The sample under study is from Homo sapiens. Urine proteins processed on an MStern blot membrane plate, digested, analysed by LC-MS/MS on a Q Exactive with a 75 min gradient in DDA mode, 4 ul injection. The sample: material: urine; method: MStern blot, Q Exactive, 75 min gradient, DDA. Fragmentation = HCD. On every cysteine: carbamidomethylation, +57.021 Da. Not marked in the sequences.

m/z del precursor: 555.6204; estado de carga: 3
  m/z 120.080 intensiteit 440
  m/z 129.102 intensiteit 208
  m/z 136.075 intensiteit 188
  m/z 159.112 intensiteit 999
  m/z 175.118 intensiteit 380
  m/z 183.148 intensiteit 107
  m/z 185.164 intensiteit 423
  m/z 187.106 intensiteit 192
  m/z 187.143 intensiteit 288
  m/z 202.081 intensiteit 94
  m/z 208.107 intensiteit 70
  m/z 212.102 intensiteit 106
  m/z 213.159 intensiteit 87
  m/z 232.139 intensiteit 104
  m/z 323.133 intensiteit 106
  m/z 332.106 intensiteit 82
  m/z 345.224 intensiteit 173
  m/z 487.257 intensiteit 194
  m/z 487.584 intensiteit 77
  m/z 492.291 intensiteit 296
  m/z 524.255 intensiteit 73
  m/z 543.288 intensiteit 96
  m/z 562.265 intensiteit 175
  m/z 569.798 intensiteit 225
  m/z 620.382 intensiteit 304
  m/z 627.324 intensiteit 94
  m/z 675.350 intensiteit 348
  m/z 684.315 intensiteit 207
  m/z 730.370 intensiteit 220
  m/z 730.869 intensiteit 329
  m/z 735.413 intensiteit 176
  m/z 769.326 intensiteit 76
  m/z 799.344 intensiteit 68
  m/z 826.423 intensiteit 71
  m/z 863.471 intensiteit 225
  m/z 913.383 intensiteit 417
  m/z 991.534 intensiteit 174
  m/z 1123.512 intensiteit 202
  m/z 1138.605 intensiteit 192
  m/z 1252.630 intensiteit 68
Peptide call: SVQPNFQQDKFLGR selected as M+1
Estimated confidence: tentative, 50%
Lower-ranked matches: SVQ[+0.9840]PNFQQDKFLGR [doubtful, 35%]
Either deamidation, or the instrument picked a heavier isotope.
Taxon: Homo sapiens
Fragment annotation, taking the likeliest candidate: imm F at 120.080, a2 at 159.112, y1 at 175.118, b2 at 187.106, internal-PN at 212.102, y2 at 232.139, y3 at 345.224, y8-H2O 2+ at 487.257, y4 at 492.291, y9 2+ at 569.798, y5 at 620.382, y11 2+ at 675.350, y12-H2O 2+ at 730.370, y12-NH3 2+ at 730.869, y6 at 735.413, y7 at 863.471, y8 at 991.534, y9 at 1138.605, y10 at 1252.630